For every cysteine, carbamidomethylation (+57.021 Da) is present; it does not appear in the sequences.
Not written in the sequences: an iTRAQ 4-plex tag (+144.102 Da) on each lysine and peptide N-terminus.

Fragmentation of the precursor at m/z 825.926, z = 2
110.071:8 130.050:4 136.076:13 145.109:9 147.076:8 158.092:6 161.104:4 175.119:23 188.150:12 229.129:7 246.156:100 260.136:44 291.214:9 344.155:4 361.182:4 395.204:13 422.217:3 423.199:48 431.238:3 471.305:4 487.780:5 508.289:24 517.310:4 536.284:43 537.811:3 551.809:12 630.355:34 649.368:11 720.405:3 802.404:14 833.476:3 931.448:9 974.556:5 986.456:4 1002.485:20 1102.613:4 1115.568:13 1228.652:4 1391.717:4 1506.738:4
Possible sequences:
1. DYLLAEGDGVLDAR, secure, 99%
Mods: only the fixed ones
Formula: C69[13C]3H115N18[15N]O25
Calculated mass: 1649.8383 Da
Bonds covered: 10 of 13
Protein match: Profilin-3 (Pfn3, Q9DAD6)
Neutral mass: 1649.837 Da
Peaks accounted for: 175.119 y1 +R | 246.156 y2 +A | 361.182 y3 +D | 630.355 y6 +GVL | 802.404 y8 +GD | 931.448 y9 +E | 1002.485 y10 +A | 1115.568 y11 +L | 1228.652 y12 +L | 1391.717 y13 +Y | 260.136 b1 +D | 423.199 b2 +Y | 536.284 b3 +L | 649.368 b4 +L | 720.405 b5 +A | 158.092 y1-NH3 | 229.129 y2-NH3 | 344.155 y3-NH3 | 395.204 a2 | 508.289 a3 | 136.076 immonium Y | 145.109 tag ion

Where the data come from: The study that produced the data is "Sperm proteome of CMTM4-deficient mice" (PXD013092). The specimen is from Mus musculus. Conditions of this sample: material: sperm; itraq mix: Cmtm4 knockout and wild type. Proteins were cut into peptides with trypsin. Run on Q Exactive.